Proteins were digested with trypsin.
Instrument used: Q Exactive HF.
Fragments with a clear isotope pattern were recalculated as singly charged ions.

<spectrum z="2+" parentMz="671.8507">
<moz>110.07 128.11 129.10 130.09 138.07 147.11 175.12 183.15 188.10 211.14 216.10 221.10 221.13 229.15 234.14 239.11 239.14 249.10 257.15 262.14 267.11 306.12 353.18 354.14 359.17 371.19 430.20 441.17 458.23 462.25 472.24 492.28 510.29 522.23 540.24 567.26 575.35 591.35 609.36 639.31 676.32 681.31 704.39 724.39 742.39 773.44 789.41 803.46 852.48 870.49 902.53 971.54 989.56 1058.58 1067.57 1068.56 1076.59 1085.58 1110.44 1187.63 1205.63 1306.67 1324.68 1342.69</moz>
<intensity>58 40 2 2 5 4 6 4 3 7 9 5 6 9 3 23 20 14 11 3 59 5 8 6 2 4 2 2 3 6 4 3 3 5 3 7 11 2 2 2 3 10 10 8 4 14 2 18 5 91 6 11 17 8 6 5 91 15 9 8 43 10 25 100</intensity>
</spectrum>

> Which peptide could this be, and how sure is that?
#1 HESSVVESILSR, probability 0.99

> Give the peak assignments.
175.12: y1, 575.35: y5, 704.39: y6, 803.46: y7, 902.53: y8, 989.56: y9, 1076.59: y10, 1205.63: y11, 267.11: b2, 354.14: b3, 441.17: b4, 540.24: b5, 639.31: b6, 1058.58: y10-18, 1187.63: y11-18, 249.10: b2-18, 522.23: b5-18, 239.11: a2, 1342.69: parent, 110.07: H immonium

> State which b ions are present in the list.
b2, b3, b4, b5 and b6.

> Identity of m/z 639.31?
The peak at m/z 639.31 belongs to b6, i.e. the first 6 residues (HESSVV), charge 1+.

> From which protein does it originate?
Uncharacterized protein (NCAV_0134, A0A2K5ANW8), residues 10 to 21.

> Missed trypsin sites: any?
Missed cleavages: none.